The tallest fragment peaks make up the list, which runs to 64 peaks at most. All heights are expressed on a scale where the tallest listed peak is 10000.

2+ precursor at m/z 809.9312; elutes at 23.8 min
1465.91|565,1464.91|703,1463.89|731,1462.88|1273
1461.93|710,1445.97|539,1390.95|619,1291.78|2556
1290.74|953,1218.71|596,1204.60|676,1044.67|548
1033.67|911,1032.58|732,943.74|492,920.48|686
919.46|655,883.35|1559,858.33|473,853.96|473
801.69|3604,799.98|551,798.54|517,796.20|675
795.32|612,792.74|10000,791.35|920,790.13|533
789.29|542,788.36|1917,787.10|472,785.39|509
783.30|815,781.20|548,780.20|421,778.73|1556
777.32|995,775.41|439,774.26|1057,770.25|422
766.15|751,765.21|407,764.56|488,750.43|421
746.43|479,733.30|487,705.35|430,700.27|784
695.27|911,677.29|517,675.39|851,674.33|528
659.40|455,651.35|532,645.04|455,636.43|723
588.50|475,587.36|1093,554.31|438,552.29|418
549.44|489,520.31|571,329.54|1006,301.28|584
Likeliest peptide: [TMT6plex]-VSC[Carbamidomethyl]TNQLGQGK[Acetyl]R (highly likely)
Mods: a TMT 6/10/11-plex tag on the N-terminus, carbamidomethylation on C3 and acetylation on K11
Molecular formula: C63[13C]4H116N21[15N]O22S
Calculated monoisotopic mass: 1617.8460 Da
Mass error: +1.2 ppm
Cleavages seen: 5 of 11
Neutral mass: 1617.848 Da
Fragment assignments: 587.36 y5, 774.26 b5-NH3, 329.54 b1, 1290.74 y11, 791.35 b5, 1032.58 b7, 919.46 b6, 301.28 a1, 677.29 b4, 588.50 y5 iso1, 659.40 b4-H2O, 775.41 b5-NH3 iso1

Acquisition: This one is from Homo sapiens. Recorded for this sample: material: cells; health: high grade serous ovarian cancer; extract: acetyl-lysine peptide enrichment (acetylome); multiplexed conditions: cell line pairs (platinum-sensitive and resistant), carboplatin 8 h, 24 h or vehicle, plus bridge channel. For digestion, trypsin was used. Note that the data were acquired on Orbitrap Fusion with CID fragmentation. Expect fragment mass errors of up to 0.5 m/z.